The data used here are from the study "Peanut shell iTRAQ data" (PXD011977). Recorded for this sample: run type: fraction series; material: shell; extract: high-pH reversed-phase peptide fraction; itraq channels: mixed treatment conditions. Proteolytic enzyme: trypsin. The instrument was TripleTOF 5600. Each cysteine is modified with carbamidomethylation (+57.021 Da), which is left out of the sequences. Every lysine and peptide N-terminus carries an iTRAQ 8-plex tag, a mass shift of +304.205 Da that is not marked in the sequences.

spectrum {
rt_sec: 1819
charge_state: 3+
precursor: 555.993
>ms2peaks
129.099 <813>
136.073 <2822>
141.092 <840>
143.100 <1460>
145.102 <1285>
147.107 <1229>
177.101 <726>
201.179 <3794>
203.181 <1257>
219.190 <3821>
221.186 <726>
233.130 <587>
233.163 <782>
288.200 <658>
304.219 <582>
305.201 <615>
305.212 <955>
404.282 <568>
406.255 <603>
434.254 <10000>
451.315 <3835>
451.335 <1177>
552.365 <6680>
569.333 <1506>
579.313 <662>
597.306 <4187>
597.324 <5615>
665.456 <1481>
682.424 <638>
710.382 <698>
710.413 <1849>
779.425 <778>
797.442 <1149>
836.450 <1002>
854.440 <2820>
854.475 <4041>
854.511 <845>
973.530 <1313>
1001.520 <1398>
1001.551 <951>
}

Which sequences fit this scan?
EYLSGFITK
P(correct): 99%

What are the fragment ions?
451.315 y1; 552.365 y2; 665.456 y3; 434.254 b1; 597.324 b2; 710.413 b3; 797.442 b4; 854.440 b5; 1001.520 b6; 579.313 b2-H2O; 779.425 b4-H2O; 836.450 b5-H2O; 406.255 a1; 569.333 a2; 973.530 a6; 136.073 immonium Y; 305.212 cleaved tag

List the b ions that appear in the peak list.
b1, b2, b3, b4, b5 and b6.

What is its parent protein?
5-oxoprolinase (Ahy_B10g101217, A0A444WYV4), residues 256 to 264.

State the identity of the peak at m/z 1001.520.
Assignment for m/z 1001.520: b6, i.e. the first 6 residues (EYLSGF), charge 1+.